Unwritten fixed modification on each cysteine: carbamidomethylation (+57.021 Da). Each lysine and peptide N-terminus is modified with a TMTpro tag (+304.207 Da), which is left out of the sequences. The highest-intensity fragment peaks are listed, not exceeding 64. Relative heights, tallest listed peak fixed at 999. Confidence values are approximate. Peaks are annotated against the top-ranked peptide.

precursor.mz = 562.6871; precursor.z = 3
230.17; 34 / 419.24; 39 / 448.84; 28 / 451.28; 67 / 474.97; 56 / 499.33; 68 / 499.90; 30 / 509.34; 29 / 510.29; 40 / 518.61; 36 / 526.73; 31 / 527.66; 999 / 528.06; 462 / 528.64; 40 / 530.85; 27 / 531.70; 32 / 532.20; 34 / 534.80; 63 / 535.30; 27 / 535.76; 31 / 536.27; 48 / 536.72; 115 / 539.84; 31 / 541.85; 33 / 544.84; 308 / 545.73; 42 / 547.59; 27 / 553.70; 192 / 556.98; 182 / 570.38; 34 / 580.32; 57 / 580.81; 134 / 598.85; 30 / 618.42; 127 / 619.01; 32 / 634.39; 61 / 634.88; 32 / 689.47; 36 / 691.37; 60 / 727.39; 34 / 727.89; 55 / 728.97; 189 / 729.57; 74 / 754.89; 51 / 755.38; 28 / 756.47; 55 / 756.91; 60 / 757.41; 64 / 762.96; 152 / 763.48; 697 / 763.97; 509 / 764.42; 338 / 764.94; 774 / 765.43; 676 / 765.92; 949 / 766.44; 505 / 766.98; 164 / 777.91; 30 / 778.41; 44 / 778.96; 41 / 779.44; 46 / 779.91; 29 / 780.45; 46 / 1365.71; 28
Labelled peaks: 451.28: y1, 534.80: y4++, 570.38: y5++, 634.39: y6++, 419.24: b1, 689.47: b4, 618.42: b3 or b6++, 556.98: precursor-H2O+++
Candidate peptides:
1) NQAANKK (0.90)
Modified residues: only the fixed ones; Calculated mass: 1685.0406 Da; Mass error: -0.7 ppm; Share of listed intensity explained: 6%; Bond coverage: 5 of 6; Protein: Small ribosomal subunit protein bS20 (rpsT, A0A291Q886); Species: Streptomyces formicae; Observed mass: 1685.039 Da

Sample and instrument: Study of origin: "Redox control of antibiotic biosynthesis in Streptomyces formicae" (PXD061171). The biological source of the sample is Streptomyces formicae. Digestion was done with trypsin. The spectra come from Orbitrap Eclipse, and fragmentation was by CID. Low-resolution MS/MS; allow 0.5 m/z on fragment masses.